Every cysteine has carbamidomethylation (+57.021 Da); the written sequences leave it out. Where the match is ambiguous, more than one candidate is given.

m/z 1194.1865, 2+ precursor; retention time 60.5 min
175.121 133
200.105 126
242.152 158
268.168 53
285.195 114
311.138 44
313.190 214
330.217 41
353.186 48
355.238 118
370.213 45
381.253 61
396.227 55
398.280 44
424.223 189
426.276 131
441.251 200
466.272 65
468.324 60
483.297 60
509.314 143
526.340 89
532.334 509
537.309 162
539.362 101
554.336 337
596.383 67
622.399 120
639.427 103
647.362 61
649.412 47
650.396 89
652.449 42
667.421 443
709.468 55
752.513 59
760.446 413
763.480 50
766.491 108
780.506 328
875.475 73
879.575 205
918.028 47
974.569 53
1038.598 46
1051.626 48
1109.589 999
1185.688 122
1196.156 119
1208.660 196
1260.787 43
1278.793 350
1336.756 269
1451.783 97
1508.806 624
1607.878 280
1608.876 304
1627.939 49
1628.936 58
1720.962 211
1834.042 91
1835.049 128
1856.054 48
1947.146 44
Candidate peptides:
  AGALQLLLVGDKVPHDLDMLLR [99%]
Formula: C107H183N29O30S; Theoretical neutral mass: 2386.3406 Da; Explained intensity: 86%; Backbone bonds with an ion: 16 of 21; Observed mass: 2386.358 Da; Order not shown by the fragments: A1-A3, P14-H15, M19-L21
Fragment matches:
y1 175.121
b3 200.105
internal LQ 242.152
a4 285.195
b4 313.190
internal LQL 355.238
internal GALQ 370.213
b5-NH3 424.223
internal ALQL 426.276
b5 441.251
internal LQLL 468.324
a6 526.340
y4 532.334
b6-NH3 537.309
b6 554.336
a7 639.427
y5 647.362
b7-H2O 649.412
b7-NH3 650.396
b7 667.421
a8 752.513
y6 760.446
b8-NH3 763.480
b8 780.506
y7 875.475
b9 879.575
b11 1051.626
y9 1109.589
precursor-NH3^2+ 1185.688
y10 1208.660
b13-H2O 1260.787
b13 1278.793
y11 1336.756
y12 1451.783
y13 1508.806
y14 1607.878
y14 iso1 1608.876
b16 1627.939
b16 iso1 1628.936
y15 1720.962
y16 1834.042
y16 iso1 1835.049
b18 1856.054
y17 1947.146

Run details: This sample is of Homo sapiens origin. Enzymatic digestion was performed using trypsin. Note that fragmentation was by HCD.